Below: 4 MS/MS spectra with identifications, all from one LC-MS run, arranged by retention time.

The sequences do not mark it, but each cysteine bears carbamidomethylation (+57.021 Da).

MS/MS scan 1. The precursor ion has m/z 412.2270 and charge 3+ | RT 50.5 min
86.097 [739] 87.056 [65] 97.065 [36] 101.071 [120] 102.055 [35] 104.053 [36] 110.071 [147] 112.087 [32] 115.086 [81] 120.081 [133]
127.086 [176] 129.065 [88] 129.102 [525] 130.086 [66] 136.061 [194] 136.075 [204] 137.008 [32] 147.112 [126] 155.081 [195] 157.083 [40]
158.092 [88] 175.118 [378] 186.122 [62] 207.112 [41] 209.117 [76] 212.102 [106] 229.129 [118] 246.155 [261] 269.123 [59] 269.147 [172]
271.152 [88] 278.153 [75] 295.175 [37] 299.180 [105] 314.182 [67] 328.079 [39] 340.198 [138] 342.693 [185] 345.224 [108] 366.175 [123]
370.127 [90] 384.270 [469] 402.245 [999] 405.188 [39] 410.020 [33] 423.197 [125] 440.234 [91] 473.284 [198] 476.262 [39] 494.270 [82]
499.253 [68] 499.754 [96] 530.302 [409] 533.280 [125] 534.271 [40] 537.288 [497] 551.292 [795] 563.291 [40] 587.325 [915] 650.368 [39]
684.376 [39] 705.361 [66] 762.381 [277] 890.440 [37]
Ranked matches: {"KGPGPGGPGGAGVAR": 0.99}
Residues the ladder does not order: K1-G2, P3-G4, P5-G6
Identified fragments:
* 175.12 = y1
* 246.16 = y2
* 345.22 = y3
* 402.25 = y4
* 473.28 = y5
* 530.30 = y6
* 587.33 = y7
* 684.38 = y8
* 342.69 = y8++
* 186.12 = b2
* 340.20 = b4
* 494.27 = b6
* 551.29 = b7
* 705.36 = b9
* 762.38 = b10
* 890.44 = b12
* 158.09 = y1-NH3
* 229.13 = y2-NH3
* 476.26 = b6-H2O
* 533.28 = b7-H2O
* 534.27 = b7-NH3
* 101.07 = internal GA-CO
* 127.09 = internal GP-CO
* 129.07 = internal GA
* 155.08 = internal GP
* 212.10 = internal GPG
* 269.12 = internal GPGG
* 366.18 = internal PGPGG
* 423.20 = internal PGGPGG
* 112.09 = imm(R-NH3)

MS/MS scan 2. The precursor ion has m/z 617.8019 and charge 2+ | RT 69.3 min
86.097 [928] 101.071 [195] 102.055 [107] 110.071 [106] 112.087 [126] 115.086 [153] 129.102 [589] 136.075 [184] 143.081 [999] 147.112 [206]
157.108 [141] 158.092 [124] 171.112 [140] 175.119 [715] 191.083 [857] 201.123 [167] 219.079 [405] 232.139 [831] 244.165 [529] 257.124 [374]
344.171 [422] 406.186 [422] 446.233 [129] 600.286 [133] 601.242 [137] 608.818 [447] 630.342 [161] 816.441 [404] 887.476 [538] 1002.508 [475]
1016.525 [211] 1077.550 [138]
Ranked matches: {"SMEASVDLSAPK": 0.95}
Residues the ladder does not order: S1-M2, S5-V6, D7-A10
Identified fragments:
* 147.11 = y1
* 244.17 = y2
* 630.34 = y6
* 816.44 = y8
* 887.48 = y9
* 1016.53 = y10
* 219.08 = b2
* 129.10 = y1-H2O
* 191.08 = a2
* 86.10 = imm(L/I)
* 102.06 = imm(E)

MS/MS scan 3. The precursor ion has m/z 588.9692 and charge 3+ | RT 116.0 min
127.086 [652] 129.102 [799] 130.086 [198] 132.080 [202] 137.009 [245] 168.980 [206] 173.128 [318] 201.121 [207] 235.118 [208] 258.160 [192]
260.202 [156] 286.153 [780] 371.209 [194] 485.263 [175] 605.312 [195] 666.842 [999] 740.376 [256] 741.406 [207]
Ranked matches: {"VWFPHELDGQGARPR": 0.90}
Residues the ladder does not order: V1-W2, P4-E6, L7-D8, G9-R15
Identified fragments:
* 741.41 = y7
* 371.21 = y7++
* 485.26 = y9++
* 666.84 = y12++
* 740.38 = y13++
* 286.15 = b2
* 258.16 = a2
* 235.12 = internal PH

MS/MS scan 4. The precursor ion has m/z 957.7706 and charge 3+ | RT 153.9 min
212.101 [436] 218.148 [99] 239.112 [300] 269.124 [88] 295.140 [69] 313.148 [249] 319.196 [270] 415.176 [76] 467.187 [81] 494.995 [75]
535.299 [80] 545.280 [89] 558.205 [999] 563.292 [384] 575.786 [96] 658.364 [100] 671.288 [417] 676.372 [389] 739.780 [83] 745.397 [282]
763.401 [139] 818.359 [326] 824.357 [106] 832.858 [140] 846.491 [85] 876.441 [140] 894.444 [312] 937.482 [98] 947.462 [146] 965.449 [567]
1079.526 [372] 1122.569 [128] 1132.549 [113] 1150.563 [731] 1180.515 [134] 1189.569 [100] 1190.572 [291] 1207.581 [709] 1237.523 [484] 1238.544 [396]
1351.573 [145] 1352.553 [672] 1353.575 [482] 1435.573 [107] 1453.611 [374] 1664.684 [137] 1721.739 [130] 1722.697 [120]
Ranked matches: {"HTGPGILSMANAGPNTNGS(ph)QFFICTAK": 0.90, "HTGPGILSMANAGPNT(ph)NGSQFFICTAK": 0.05}
Residues the ladder does not order: H1-T2, G3-I6, A10-N11, P14-N15, N17-C24, A26-K27
Identified fragments for the leading candidate:
* 218.15 = y2
* 319.20 = y3
* 1352.55 = y11
* 1453.61 = y12
* 1664.68 = y14
* 832.86 = y14++
* 1721.74 = y15
* 239.11 = b2
* 563.29 = b6
* 676.37 = b7
* 763.40 = b8
* 894.44 = b9
* 1079.53 = b11
* 1150.56 = b12
* 575.79 = b12++
* 1207.58 = b13
* 545.28 = b6-H2O
* 658.36 = b7-H2O
* 745.40 = b8-H2O
* 876.44 = b9-H2O
* 947.46 = b10-H2O
* 1132.55 = b12-H2O
* 1189.57 = b13-H2O
* 1190.57 = b13-NH3
* 535.30 = a6
* 1122.57 = a12
* 212.10 = internal PN
* 269.12 = internal GPN
* 295.14 = internal FF
* 313.15 = internal PNT

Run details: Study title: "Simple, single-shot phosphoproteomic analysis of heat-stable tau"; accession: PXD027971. The study covers Macaca mulatta and Rattus norvegicus. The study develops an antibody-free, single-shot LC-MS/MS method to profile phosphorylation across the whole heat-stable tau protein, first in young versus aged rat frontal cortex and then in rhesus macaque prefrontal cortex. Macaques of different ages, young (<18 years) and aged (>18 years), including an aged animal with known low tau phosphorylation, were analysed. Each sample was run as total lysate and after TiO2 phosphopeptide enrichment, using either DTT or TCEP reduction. Sample details: material: dorsolateral prefrontal cortex; time: 7 years of age; age group: young; extract: heat-stable fraction, total lysate (unenriched). Protease used: trypsin. Instrument for these spectra: Q Exactive.